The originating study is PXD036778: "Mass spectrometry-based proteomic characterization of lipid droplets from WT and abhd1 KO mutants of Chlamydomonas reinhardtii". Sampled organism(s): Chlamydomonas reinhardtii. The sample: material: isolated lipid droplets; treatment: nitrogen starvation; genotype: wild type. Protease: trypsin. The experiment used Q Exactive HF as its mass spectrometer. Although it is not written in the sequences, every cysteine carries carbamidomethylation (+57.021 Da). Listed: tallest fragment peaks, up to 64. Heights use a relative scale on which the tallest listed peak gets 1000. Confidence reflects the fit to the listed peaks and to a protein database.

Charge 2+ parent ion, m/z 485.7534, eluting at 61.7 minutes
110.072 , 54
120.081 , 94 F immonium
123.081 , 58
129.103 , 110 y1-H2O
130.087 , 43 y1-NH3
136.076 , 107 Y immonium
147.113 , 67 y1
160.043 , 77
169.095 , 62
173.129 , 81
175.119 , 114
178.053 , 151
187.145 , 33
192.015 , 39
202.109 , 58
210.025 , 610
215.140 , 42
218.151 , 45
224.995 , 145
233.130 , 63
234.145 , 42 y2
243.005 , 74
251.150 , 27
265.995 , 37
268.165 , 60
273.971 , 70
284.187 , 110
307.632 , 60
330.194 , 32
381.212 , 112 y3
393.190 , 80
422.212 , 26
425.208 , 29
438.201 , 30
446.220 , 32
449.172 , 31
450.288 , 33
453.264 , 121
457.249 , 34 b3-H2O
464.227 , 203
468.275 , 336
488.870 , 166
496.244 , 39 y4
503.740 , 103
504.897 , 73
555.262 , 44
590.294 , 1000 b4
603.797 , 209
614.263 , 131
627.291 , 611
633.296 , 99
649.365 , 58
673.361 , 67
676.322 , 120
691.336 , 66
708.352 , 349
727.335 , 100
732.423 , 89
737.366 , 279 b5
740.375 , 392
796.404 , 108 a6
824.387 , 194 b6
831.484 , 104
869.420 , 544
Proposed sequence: [+42.0106]-RYIDFSK (prob. 75%); anything else (prob. 25%)